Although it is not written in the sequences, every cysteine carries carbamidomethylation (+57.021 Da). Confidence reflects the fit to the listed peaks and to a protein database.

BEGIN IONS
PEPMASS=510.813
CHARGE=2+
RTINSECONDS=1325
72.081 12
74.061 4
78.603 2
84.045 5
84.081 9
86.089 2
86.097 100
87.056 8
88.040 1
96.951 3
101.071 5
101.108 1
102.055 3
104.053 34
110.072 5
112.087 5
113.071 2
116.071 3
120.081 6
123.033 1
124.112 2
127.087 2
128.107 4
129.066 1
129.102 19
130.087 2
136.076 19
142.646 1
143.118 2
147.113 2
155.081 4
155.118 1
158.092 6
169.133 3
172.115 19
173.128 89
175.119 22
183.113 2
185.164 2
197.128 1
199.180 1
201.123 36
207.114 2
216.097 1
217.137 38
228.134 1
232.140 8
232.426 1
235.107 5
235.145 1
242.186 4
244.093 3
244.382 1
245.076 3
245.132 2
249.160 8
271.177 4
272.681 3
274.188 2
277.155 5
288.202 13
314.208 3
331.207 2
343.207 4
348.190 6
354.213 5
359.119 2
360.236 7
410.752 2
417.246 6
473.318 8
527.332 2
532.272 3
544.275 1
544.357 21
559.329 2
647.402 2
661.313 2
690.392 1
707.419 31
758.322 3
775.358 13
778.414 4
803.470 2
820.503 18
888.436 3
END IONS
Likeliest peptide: SIIYALKGR
Certainty: uncertain, 50%
Not ruled out: SILYALKGR - uncertain, 50%
The sequence fits with Ile and with Leu.
Ion assignments, taking the likeliest candidate: 84.081 = immonium K-NH3, 86.097 = immonium L/I, 101.108 = immonium K, 112.087 = immonium R-NH3, 136.076 = immonium Y, 158.092 = y1-NH3, 173.128 = a2, 175.119 = y1, 183.113 = b2-H2O, 201.123 = b2, 207.114 = YA-CO internal, 232.140 = y2, 235.107 = YA internal, 242.186 = LK internal, 249.160 = IY-CO internal, 272.681 = y5++, 277.155 = IY internal, 314.208 = b3, 343.207 = y3-NH3, 348.190 = IYA internal, 354.213 = y6++, 360.236 = y3, 410.752 = y7++, 473.318 = y4, 527.332 = y5-NH3, 544.357 = y5, 690.392 = y6-NH3, 707.419 = y6, 803.470 = y7-NH3, 820.503 = y7

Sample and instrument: The digesting enzyme was trypsin. Ions fragmented via HCD.